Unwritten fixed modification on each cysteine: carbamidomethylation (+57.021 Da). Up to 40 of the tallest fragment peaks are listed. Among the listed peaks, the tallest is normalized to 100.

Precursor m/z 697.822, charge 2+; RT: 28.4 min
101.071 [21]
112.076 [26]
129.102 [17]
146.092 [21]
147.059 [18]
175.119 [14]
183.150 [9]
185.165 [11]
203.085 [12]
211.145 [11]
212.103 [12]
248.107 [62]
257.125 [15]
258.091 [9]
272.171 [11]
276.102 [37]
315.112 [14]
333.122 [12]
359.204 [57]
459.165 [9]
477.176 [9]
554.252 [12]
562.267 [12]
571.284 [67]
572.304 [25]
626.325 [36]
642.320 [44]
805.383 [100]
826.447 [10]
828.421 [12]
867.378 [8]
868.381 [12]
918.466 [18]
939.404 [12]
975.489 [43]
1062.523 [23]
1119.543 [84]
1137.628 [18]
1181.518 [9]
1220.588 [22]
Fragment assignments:
147.06,a_1
175.12,y_1
248.11,a_2
258.09,b_2-H2O
272.17,y_2
276.10,b_2
315.11,b_3-H2O
333.12,b_3
359.20,y_3
459.17,b_5-H2O
477.18,b_5
554.25,y_5-NH3
571.28,y_5
642.32,y_6
805.38,y_7
918.47,y_8
975.49,y_9
1062.52,y_10
1119.54,y_11
1220.59,y_12
Leading candidate: [+43.0058]-MTGSGIYAPDSPR
Conf.: 0.80
Observed mass: 1393.629 Da

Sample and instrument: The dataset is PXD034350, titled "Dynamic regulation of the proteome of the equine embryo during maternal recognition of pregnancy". Species: Equus caballus. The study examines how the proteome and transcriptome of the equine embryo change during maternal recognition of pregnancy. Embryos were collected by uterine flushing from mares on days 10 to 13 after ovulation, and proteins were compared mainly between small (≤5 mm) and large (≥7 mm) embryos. The peptides result from digestion with trypsin. Run on Q Exactive HF, fragmented with HCD.